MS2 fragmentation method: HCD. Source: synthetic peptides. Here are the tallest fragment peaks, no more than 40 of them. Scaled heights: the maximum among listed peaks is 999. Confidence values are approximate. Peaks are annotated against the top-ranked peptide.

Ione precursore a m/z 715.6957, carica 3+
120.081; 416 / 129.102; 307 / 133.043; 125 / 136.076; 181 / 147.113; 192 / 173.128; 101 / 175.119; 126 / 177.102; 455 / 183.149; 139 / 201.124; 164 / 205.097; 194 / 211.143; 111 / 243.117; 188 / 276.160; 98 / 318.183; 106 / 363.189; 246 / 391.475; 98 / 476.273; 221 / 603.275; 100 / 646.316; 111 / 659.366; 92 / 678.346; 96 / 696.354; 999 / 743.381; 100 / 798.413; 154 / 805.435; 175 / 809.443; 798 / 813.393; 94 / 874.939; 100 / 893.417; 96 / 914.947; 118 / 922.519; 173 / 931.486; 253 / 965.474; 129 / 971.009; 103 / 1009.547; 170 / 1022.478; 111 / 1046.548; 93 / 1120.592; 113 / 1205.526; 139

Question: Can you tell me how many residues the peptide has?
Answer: 19 residues long.

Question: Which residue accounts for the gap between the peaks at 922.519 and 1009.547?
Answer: Gap 87.028: serine (S), residue mass 87.032.

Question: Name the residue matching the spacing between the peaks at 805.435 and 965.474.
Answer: The step is 160.039; cysteine (C) with carbamidomethylation has residue mass 160.031 and matches it.

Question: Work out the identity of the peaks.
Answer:
| m/z | ion |
|---|---|
| 147.113 | y1 +K |
| 276.160 | y2 +E |
| 363.189 | y3 +S |
| 476.273 | y4 +L |
| 696.354 | y6 +GY |
| 809.443 | y7 +L |
| 922.519 | y8 +L |
| 1009.547 | y9 +S |
| 971.009 | y17++ |
| 205.097 | b2 +GF |
| 318.183 | b3 +L |
| 805.435 | b7 |
| 965.474 | b8 +C[+57.0215] |
| 1022.478 | b9 +G |
| 129.102 | y1-H2O |
| 678.346 | y6-H2O |
| 1205.526 | b11-H2O |
| 603.275 | b11-H2O++ |
| 177.102 | a2 |
| 173.128 | internal-SL-CO |
| 201.124 | internal-SL |
| 120.081 | imm(F) |
| 133.043 | imm(C(cam)) |
| 136.076 | imm(Y) |

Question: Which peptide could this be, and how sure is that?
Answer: GFLDKMLC[+57.0215]GNSLLGYLSEK
Reliability: 0.99

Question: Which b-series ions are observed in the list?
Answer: b2, b3, b7, b8 and b9.

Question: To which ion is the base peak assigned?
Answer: m/z 696.354 is identified as y6, representing the last 6 residues (GYLSEK), charge 1+.